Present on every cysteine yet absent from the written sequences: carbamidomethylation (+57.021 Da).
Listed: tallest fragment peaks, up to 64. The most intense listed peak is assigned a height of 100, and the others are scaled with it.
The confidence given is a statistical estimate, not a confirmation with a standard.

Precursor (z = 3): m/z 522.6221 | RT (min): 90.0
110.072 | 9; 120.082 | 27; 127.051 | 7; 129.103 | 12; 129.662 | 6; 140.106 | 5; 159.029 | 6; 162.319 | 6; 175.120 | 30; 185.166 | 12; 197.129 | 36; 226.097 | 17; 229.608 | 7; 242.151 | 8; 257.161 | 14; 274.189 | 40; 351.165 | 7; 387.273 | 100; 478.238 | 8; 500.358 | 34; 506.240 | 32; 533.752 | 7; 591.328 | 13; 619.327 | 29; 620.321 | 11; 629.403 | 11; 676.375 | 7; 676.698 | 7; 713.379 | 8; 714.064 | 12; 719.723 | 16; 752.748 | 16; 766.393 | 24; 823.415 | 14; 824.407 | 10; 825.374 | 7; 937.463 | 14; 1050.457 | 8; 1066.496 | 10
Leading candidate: (pyro)-QIGSHLFGNELIVR [very strong]
Calculated mass: 1564.8362 Da
Precursor error: +5.3 ppm
Bonds covered: 9 of 13
Protein: Alpha-fetoprotein-like (LOC110089918, A0A6J0V7Y0)
Location: 424-437
Organism: Pogona vitticeps
Observed mass: 1564.844 Da
Order taken from the database: Q1-H5
Ions assigned: 110.07 [imm H]; 120.08 [imm F]; 175.12 [y(1)]; 197.13 [a(2)]; 257.16 [y(2)-NH3]; 274.19 [y(2)]; 351.17 [b(4)-H2O]; 387.27 [y(3)]; 500.36 [y(4)]; 506.24 [b(5)]; 533.75 [b(10)++]; 591.33 [a(6)]; 619.33 [b(6)]; 629.40 [y(5)]; 766.39 [b(7)]; 823.42 [b(8)]; 937.46 [b(9)]; 1066.50 [b(10)]

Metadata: Species listed for the study: Anolis carolinensis and Pogona vitticeps. The digestion used trypsin. Instrument used: Orbitrap Exploris 480. Fragmentation used: HCD.